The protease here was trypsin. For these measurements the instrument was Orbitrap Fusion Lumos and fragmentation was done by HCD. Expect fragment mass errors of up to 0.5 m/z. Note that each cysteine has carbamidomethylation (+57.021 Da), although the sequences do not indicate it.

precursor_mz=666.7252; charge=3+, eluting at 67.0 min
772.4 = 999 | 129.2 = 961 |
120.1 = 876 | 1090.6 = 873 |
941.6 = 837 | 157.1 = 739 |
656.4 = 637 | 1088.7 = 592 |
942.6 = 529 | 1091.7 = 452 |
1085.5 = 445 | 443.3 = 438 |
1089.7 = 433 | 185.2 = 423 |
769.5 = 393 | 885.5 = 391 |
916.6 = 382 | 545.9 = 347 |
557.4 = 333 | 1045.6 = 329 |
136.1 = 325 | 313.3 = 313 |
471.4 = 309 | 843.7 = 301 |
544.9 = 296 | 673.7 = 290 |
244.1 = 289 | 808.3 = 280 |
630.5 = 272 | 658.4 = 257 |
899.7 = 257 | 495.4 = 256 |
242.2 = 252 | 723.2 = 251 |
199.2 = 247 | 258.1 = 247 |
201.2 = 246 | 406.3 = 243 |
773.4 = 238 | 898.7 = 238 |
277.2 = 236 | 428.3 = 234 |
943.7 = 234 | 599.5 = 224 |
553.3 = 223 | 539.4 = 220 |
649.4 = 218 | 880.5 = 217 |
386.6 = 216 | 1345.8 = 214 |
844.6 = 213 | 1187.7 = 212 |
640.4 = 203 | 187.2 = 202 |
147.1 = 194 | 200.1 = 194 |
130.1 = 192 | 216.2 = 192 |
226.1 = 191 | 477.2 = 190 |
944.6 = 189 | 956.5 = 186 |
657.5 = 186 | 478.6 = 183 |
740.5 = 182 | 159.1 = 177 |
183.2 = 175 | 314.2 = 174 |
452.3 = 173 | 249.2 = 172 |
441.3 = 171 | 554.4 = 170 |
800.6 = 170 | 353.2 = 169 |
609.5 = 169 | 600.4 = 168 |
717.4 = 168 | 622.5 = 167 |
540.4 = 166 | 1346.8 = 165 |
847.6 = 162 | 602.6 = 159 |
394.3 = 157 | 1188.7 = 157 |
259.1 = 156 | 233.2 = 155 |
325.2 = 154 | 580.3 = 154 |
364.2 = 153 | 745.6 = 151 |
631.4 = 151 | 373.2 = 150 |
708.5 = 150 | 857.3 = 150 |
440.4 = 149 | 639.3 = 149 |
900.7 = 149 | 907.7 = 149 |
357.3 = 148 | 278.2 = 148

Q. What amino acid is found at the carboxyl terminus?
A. K (lysine).

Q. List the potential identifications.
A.
  ALQAGLVSAVFPVDKLLEK (prob. 99%)

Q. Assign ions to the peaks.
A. immonium F at 120.1, y1-H2O at 129.2, y1 at 147.1, a2 at 157.1, b2 at 185.2, b3 at 313.3, b9 2+ at 406.3, b5 at 441.3, y8 2+ at 471.4, y9 2+ at 544.9, y5 at 630.5, y12 2+ at 673.7, y13 2+ at 723.2, b8 at 740.5, y6 at 745.6, y15 2+ at 808.3, y16 2+ at 843.7, y17 2+ at 907.7, y8 at 941.6, y8 M+1 at 942.6, y9 at 1088.7, y9 M+1 at 1089.7, y10 at 1187.7, y10 M+1 at 1188.7, y12 at 1345.8, y12 M+1 at 1346.8